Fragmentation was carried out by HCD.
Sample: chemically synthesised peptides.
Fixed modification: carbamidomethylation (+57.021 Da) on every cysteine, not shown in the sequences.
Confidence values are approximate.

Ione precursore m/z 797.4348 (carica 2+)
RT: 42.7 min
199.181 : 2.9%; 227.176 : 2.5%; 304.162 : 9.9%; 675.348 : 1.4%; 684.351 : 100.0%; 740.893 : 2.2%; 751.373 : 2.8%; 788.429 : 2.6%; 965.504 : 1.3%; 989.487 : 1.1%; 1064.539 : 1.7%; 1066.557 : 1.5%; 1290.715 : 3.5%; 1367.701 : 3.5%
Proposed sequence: LLPGFTTLGFKDER
Reliability: 0.90
Mods: none; Chemical formula: C74H116N18O21; Calculated monoisotopic mass: 1592.8562 Da; Precursor mass error: -0.7 ppm; Neutral mass: 1592.855 Da
Identified fragments: 199.18 (a2+), 227.18 (b2+), 304.16 (y2+), 675.35 (y12-H2O++), 684.35 (y12++), 740.89 (y13++), 751.37 (y6+), 788.43 (p-H2O++), 965.50 (y8+), 1066.56 (y9+), 1290.72 (b12+), 1367.70 (y12+)